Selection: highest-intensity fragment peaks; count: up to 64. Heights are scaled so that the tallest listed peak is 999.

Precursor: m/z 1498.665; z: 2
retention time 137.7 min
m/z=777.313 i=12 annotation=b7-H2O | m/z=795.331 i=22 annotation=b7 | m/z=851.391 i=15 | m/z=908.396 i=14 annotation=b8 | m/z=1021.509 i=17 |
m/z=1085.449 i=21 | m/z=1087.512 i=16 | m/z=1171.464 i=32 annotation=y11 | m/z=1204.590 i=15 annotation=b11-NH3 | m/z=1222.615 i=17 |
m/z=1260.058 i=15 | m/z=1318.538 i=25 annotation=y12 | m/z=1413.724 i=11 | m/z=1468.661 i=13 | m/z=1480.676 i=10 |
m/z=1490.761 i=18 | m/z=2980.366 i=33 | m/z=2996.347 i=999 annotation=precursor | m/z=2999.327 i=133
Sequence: YDQATDTILTVTENIFSSM[Oxidation]GDAGEM[Oxidation]VR (prob. 0.60)
Observed mass: 2995.315 Da

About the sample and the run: Taxonomy: Homo sapiens. Recorded for this sample: material: esophageal biopsy. The sample was digested using trypsin. Instrument = timsTOF Pro 2.